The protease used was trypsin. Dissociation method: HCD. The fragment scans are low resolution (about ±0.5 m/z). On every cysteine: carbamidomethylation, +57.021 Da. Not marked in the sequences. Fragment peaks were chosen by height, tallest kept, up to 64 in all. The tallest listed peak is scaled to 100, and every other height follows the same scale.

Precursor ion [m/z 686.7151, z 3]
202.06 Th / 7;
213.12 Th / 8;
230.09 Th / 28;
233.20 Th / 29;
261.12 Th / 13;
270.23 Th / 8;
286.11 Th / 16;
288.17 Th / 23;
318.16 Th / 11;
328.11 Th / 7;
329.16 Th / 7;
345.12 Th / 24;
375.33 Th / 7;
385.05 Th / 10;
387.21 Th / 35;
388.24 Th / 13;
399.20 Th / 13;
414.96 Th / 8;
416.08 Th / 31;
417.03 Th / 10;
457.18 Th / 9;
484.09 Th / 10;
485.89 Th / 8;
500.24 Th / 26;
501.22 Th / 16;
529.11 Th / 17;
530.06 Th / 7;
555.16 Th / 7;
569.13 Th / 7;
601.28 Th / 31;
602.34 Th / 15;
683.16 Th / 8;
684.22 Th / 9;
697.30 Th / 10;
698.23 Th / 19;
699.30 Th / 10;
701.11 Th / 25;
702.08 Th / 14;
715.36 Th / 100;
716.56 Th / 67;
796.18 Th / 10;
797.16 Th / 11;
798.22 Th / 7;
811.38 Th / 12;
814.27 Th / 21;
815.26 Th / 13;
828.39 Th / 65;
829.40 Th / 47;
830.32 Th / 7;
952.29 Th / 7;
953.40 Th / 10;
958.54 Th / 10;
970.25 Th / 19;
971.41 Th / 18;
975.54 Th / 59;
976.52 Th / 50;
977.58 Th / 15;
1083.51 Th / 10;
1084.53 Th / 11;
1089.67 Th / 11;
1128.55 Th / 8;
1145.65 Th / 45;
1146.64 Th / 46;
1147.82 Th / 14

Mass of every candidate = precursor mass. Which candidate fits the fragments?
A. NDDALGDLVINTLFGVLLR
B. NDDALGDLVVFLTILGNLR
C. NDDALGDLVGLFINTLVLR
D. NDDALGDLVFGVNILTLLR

Answer: C, NDDALGDLVGLFINTLVLR.

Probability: 0.99
Labelled peaks: 202.06 = a2; 230.09 = b2; 270.23 = y2-H2O; 288.17 = y2; 328.11 = b3-NH3; 345.12 = b3; 387.21 = y3; 388.24 = y3+i; 416.08 = b4; 417.03 = b4+i; 457.18 = b9²⁺; 485.89 = b10²⁺; 500.24 = y4; 529.11 = b5; 530.06 = b5+i; 569.13 = b6-NH3; 601.28 = y5; 602.34 = y5+i; 683.16 = b7-H2O; 684.22 = b7-NH3; 697.30 = y6-H2O; 701.11 = b7; 702.08 = b7+i; 715.36 = y6; 796.18 = b8-H2O; 811.38 = y7-NH3; 814.27 = b8; 815.26 = b8+i; 828.39 = y7; 952.29 = b10-H2O; 958.54 = y8-NH3; 970.25 = b10; 975.54 = y8; 1083.51 = b11; 1128.55 = y10-NH3; 1145.65 = y10